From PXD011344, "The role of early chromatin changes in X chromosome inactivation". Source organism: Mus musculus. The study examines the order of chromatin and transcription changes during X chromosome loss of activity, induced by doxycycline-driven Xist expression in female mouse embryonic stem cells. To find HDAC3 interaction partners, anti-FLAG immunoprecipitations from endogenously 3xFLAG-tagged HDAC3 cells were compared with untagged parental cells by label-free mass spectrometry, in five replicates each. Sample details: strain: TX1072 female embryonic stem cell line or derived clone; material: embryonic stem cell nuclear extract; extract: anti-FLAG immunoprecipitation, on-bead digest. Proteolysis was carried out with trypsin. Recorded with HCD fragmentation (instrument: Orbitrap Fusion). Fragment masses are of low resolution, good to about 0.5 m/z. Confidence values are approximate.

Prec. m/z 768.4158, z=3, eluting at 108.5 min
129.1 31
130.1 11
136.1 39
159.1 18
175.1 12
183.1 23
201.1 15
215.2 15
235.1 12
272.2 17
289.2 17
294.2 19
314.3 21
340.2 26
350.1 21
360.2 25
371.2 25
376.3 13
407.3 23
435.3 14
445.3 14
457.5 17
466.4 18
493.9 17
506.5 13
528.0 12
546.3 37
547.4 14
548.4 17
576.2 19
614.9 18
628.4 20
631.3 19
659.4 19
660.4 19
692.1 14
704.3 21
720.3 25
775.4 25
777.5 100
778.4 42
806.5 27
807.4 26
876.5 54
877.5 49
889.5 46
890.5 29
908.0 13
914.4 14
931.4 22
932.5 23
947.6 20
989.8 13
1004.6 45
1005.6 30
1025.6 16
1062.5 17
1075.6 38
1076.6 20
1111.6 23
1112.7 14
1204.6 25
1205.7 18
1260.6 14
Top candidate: YADLLQANPLEAGAVGDVVIFK 0.99
PTMs: none | Formula: C106H167N25O32 | Calculated mass: 2302.2209 Da | Error: +2.0 ppm | Matched intensity: 48% | Bond coverage: 15 of 21 | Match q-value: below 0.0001 | Source protein: Protein TASOR (Tasor, Q69ZR9) | Protein positions: 216-237 | Protein's organism: Mus musculus | Order taken from the database: Y1-A2, G16-V19, F21-K22
Peak annotations:
129.1 31 y(1)-H2O+
130.1 11 unknown
136.1 39 imm(Y)
159.1 18 unknown
175.1 12 unknown
183.1 23 unknown
201.1 15 unknown
215.2 15 unknown
235.1 12 b(2)+
272.2 17 unknown
289.2 17 unknown
294.2 19 y(2)+
314.3 21 unknown
340.2 26 unknown
350.1 21 b(3)+
360.2 25 unknown
371.2 25 unknown
376.3 13 unknown
407.3 23 y(3)+
435.3 14 a(4)+
445.3 14 b(4)-H2O+ or b(8)++
457.5 17 unknown
466.4 18 unknown
493.9 17 unknown
506.5 13 unknown
528.0 12 unknown
546.3 37 unknown
547.4 14 unknown
548.4 17 unknown
576.2 19 b(5)+
614.9 18 b(11)++
628.4 20 unknown
631.3 19 unknown
659.4 19 y(13)++
660.4 19 unknown
692.1 14 unknown
704.3 21 b(6)+
720.3 25 unknown
775.4 25 b(7)+
777.5 100 y(7)+
778.4 42 y(7)+ M+1
806.5 27 unknown
807.4 26 unknown
876.5 54 y(8)+
877.5 49 unknown
889.5 46 b(8)+
890.5 29 b(8)+ M+1
908.0 13 unknown
914.4 14 unknown
931.4 22 unknown
932.5 23 unknown
947.6 20 y(9)+
989.8 13 unknown
1004.6 45 y(10)+
1005.6 30 unknown
1025.6 16 unknown
1062.5 17 unknown
1075.6 38 y(11)+
1076.6 20 y(11)+ M+1
1111.6 23 unknown
1112.7 14 unknown
1204.6 25 y(12)+
1205.7 18 y(12)+ M+1
1260.6 14 unknown